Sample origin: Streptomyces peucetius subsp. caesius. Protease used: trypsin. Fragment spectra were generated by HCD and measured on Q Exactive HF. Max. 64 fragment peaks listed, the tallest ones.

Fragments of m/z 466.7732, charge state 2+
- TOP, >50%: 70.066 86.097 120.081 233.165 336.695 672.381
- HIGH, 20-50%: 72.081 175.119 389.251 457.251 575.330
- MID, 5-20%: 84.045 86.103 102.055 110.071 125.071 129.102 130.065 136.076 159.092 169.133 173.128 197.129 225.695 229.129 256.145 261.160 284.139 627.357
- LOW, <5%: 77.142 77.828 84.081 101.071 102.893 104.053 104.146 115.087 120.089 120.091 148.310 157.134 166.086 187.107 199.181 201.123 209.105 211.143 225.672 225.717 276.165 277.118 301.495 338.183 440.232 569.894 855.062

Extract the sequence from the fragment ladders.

With m/z 466.7732 and charge 2+, the precursor has a neutral mass of 931.532 Da.

Reading the y ions from the C-terminus, with water plus a proton (19.018) as the start:
y1 175.119: +156.101 = R
y2 276.165: +101.046 = T
y3 389.251: +113.086 = L/I
y4 575.330: +186.079 = W
y5 672.381: +97.051 = P
Delta mass, final y ion to intact peptide (MH+): 260.16 = a gap consistent with F + L/I

Putting the steps together: {260.16}PWLTR. This is not a full sequence. L = Leu or Ile.

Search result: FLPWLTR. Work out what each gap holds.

260.16 = FL (calculated 260.152)
The whole peptide comes to 931.528 Da, against 931.532 measured.

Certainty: high, 99%
Ions assigned:
- 70.066: imm P
- 86.097: imm L/I
- 120.081: imm F
- 159.092: imm W
- 175.119: y1
- 211.143: int. LP
- 233.165: a2
- 256.145: int. PW-CO
- 261.160: b2
- 276.165: y2
- 284.139: int. PW
- 336.695: y5^2+
- 389.251: y3
- 575.330: y4
- 672.381: y5